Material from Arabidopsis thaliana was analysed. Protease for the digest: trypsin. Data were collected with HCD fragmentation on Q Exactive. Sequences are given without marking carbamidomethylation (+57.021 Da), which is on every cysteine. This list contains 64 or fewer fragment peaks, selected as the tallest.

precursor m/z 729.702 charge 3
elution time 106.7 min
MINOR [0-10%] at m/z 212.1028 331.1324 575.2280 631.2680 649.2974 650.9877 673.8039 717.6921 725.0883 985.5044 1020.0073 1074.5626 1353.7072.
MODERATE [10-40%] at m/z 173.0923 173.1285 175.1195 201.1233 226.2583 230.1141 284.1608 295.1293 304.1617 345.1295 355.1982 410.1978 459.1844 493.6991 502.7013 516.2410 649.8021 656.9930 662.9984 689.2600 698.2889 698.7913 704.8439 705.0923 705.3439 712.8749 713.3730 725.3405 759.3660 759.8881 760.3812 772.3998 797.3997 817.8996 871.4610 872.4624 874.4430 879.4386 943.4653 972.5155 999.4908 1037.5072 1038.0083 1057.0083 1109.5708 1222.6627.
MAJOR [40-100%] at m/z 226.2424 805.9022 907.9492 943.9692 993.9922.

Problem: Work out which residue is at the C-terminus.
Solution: Arginine, symbol R.

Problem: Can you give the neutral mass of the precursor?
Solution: From (m/z − 1.00728) × 3 we get 2186.084 Da.

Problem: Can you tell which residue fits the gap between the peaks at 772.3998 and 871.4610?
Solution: Measured gap 99.0612 versus residue mass 99.0684: a match to valine (V).

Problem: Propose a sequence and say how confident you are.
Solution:
1. LSTAGFGEAMLHTVGYIYTR (prob. 99%)

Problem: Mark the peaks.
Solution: internal TA 173.0923, a2 173.1285, y1 175.1195, b2 201.1233, internal TAG-H2O 212.1028, internal TAG 230.1141, b3-H2O 284.1608, b4-H2O 355.1982, y18³⁺ 662.9984, y12²⁺ 712.8749, y12²⁺ 13C 713.3730, y6 772.3998, y14-NH3²⁺ 797.3997, y14²⁺ 805.9022, y7 871.4610, y7 13C 872.4624, y15²⁺ 879.4386, y16²⁺ 907.9492, y17²⁺ 943.4653, y17²⁺ 13C 943.9692, y8 972.5155, y18²⁺ 993.9922, y19²⁺ 1037.5072, y19²⁺ 13C 1038.0083, y9 1109.5708, y10 1222.6627, y11 1353.7072